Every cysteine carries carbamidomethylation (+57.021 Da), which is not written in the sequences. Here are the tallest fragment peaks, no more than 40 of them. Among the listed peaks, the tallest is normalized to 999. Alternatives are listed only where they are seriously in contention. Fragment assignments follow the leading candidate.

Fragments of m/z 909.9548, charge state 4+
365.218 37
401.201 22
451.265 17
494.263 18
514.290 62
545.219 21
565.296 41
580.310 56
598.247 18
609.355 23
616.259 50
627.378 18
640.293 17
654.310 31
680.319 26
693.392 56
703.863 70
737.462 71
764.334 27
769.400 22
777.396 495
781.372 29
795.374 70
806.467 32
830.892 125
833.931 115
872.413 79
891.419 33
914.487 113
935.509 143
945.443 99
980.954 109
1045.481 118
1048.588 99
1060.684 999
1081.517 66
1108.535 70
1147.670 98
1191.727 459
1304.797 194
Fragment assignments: y3 = 451.265, y4 = 580.310, y5 = 693.392, y6 = 806.467, y7 = 935.509, y8 = 1048.588, y9 = 1147.670, b13²⁺ = 795.374, b14²⁺ = 830.892, b16²⁺ = 945.443, b17²⁺ = 980.954, b17³⁺ = 654.310, b18²⁺ = 1045.481, b6-H2O²⁺ = 401.201, b15-H2O²⁺ = 872.413
ID: SREFLWQEGHTAFATQAEAEAEVLEILELYR [very likely, 90%]
Modified residues: none | Theoretical neutral mass: 3635.7896 Da | Bond coverage: 12 of 30 | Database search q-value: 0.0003
Apparently also in the isolation window: ADTILIMPIIPAAPLLR/2 at m/z 909.55, with y7 = 737.462, y10 = 1060.684, y11 = 1191.727, y12 = 1304.797

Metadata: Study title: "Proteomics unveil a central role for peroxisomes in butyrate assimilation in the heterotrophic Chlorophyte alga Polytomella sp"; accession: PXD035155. The sample was taken from Polytomella sp. SAG 198.80. Enzyme: trypsin. Acquisition was done on Q Exactive HF.